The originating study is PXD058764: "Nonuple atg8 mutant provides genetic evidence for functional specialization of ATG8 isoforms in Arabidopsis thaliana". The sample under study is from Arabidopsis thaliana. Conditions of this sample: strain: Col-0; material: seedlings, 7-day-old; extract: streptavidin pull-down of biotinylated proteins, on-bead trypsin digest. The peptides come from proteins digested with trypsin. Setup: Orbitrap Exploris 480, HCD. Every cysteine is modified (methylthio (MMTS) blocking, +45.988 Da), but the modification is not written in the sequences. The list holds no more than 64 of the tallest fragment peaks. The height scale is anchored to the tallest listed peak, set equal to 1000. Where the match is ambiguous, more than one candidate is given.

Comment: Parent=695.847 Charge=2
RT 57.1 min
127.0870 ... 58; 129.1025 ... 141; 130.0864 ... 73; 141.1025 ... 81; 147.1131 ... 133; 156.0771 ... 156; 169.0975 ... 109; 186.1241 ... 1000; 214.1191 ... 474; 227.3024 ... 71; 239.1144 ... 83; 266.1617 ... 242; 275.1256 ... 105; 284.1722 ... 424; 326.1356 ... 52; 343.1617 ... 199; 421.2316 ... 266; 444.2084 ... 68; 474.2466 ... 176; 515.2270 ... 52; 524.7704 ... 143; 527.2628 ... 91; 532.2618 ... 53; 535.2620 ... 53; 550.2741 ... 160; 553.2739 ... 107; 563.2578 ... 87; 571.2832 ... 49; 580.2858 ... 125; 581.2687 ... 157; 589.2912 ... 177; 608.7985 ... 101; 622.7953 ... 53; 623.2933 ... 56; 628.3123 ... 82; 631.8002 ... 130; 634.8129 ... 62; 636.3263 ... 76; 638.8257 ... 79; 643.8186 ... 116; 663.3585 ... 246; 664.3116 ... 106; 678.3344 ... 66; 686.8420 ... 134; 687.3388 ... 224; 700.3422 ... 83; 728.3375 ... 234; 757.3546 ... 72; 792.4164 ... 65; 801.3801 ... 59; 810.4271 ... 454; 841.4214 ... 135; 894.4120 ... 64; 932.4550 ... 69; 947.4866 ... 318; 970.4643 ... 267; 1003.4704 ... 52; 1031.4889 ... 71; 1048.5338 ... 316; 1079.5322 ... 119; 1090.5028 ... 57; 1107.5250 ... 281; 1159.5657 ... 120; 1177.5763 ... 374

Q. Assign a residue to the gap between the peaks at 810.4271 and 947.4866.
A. The observed gap, 137.0595, agrees with the residue mass of histidine (H), 137.0589.

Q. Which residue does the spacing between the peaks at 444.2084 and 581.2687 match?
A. The gap comes to 137.0603. The residue that fits is histidine (H), residue mass 137.0589.

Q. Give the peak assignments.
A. 186.1241: a2, 214.1191: b2, 810.4271: y6, 284.1722: y2, 1177.5763: y9, 947.4866: y7, 1048.5338: y8, 1107.5250: b9, 970.4643: b8, 421.2316: y3, 663.3585: y5, 266.1617: y2-H2O, 728.3375: b6, 687.3388: precursor-NH3^2, 343.1617: b3, 589.2912: y9^2, 474.2466: y7^2, 550.2741: y4, 581.2687: b5, 524.7704: y8^2, 129.1025: y1-H2O, 841.4214: b7, 686.8420: precursor-H2O^2, 147.1131: y1, 580.2858: y9-H2O^2, 1159.5657: y9-H2O, 1079.5322: a9, 553.2739: a5, 275.1256: int(HH), 527.2628: int(HFIE), 563.2578: b5-H2O, 700.3422: a6, 239.1144: int(TH), 638.8257: y10^2, 130.0864: y1-NH3, 444.2084: b4, 792.4164: y6-H2O, 1090.5028: b9-NH3, 623.2933: b10^2 13C, 622.7953: b10^2, 532.2618: y4-H2O, 326.1356: b3-NH3, 515.2270: int(ETHF)

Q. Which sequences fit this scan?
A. {"NVETHFIEHHK": "99%"}